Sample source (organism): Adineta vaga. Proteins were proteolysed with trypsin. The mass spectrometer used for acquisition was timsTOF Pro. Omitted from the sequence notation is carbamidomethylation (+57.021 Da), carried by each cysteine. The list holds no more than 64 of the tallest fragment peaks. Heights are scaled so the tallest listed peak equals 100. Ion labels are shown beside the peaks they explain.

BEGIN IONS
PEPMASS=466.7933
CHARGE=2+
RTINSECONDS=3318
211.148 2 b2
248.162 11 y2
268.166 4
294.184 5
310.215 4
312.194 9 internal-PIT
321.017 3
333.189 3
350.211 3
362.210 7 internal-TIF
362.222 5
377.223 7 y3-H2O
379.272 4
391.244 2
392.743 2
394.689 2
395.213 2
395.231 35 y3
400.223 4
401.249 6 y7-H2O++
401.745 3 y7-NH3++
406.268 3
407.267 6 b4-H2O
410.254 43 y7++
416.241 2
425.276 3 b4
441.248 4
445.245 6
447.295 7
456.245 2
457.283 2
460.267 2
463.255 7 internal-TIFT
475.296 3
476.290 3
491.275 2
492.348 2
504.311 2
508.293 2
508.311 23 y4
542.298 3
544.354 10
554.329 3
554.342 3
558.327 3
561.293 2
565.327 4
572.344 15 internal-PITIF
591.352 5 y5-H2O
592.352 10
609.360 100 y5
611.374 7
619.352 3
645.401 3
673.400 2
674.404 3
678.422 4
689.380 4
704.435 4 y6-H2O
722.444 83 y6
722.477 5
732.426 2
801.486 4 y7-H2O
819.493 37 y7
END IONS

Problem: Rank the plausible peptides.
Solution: IPITIFTK
P(correct): 99%

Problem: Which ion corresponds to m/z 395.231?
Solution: Peak at m/z 395.231, assigned y3: the last 3 residues (FTK), charge 1+.

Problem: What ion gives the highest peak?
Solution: The peak at m/z 609.360 is y5: the last 5 residues (TIFTK), charge 1+.

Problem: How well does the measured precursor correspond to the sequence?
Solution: Error -2.4 ppm vs. calculated m/z 466.7944.